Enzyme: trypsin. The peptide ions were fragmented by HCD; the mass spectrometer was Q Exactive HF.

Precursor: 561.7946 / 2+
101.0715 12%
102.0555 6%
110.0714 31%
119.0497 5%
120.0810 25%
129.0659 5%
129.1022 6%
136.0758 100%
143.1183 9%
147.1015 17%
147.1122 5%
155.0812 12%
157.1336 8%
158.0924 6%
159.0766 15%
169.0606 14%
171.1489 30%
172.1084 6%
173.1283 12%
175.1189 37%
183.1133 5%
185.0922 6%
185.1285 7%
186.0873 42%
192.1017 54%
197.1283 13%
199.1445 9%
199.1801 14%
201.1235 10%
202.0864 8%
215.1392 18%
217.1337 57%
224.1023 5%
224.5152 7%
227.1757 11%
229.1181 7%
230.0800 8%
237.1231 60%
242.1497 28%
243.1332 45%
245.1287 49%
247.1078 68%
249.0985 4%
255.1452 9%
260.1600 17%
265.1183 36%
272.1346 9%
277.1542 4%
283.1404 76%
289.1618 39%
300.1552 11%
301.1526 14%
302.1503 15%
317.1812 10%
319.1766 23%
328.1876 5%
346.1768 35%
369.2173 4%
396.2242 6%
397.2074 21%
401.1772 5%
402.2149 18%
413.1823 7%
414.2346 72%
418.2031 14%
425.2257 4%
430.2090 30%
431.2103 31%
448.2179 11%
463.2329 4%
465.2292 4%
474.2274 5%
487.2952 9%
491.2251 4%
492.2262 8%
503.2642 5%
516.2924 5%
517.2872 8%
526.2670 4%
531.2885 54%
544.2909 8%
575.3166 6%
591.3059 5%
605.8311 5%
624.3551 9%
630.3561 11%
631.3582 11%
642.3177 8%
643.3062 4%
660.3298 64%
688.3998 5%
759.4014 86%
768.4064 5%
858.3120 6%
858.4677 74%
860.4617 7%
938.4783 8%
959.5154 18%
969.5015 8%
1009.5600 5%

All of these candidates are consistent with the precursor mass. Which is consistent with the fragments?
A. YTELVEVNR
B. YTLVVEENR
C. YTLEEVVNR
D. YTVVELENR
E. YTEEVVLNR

The answer is D, YTVVELENR. b and y ions matched in the spectrum: 5 for A, 6 for B, 6 for C, 9 for D and 5 for E.

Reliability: near certain, 99%
Annotated peaks: 102.0555 -> immonium E | 136.0758 -> immonium Y | 158.0924 -> y1-NH3 | 175.1189 -> y1 | 237.1231 -> a2 | 247.1078 -> b2-H2O | 265.1183 -> b2 | 272.1346 -> y2-NH3 | 289.1618 -> y2 | 328.1876 -> int(VVE) | 346.1768 -> b3-H2O | 401.1772 -> y3-NH3 | 418.2031 -> y3 | 531.2885 -> y4 | 642.3177 -> y5-H2O | 643.3062 -> y5-NH3 | 660.3298 -> y5 | 759.4014 -> y6 | 858.4677 -> y7 | 959.5154 -> y8